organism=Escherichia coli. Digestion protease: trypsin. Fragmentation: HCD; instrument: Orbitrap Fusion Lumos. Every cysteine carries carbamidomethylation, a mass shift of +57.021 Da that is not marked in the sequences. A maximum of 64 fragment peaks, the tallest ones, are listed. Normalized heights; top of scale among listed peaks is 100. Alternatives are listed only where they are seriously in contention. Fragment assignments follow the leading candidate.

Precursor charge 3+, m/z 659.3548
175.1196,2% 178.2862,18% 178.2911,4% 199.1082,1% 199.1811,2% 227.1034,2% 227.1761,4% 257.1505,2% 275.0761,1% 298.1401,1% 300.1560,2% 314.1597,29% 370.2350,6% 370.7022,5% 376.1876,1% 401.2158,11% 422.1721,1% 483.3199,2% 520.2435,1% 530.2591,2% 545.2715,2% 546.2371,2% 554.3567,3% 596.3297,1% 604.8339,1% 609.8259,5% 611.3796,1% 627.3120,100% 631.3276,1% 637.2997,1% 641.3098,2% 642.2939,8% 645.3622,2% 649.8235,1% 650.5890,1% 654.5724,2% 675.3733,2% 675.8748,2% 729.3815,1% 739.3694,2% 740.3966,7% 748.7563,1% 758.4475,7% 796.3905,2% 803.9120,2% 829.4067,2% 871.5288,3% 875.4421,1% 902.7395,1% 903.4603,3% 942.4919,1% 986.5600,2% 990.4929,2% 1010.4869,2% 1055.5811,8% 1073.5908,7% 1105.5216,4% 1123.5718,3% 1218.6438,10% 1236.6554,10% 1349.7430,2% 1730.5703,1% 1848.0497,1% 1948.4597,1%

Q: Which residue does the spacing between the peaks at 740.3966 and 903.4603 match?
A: The gap is 163.0637, which matches tyrosine (Y), residue mass 163.0633.

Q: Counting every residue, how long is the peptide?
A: Its length is 17 residues.

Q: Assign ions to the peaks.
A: y1 +R at 175.12; y3 +PE at 401.22; y4 +E at 530.26; y5 +P at 627.31; y5++ at 314.16; y6 +I at 740.40; y6++ at 370.70; y7 +Y at 903.46; y8 +S at 990.49; y9 +D at 1105.52; y14++ at 803.91; y15++ +E[+14.0157] at 875.44; b2 +IL at 227.18; b3 +E[+14.0157] at 370.24; b4 +L at 483.32; b5 +A at 554.36; b6 +G at 611.38; b7 +F at 758.45; b8 +L at 871.53; b9 +D at 986.56; b10 +S at 1073.59; b11 +Y at 1236.66; b12 +I at 1349.74; b10-H2O at 1055.58; b11-H2O at 1218.64; a2 at 199.18; internal-PE-CO at 199.11; internal-PE at 227.10; internal-LE[+14.0157] at 257.15; internal-FLD at 376.19

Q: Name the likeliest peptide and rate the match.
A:
1. ILE[+14.0157]LAGFLDSYIPEPER, 90%

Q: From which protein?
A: Elongation factor Tu (tufA, P0A6N3), residues 189 to 205.

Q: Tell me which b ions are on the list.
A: b2, b3, b4, b5, b6, b7, b8, b9, b10, b11 and b12.

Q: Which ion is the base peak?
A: m/z 627.3120: y5, the last 5 residues (PEPER), charge 1+.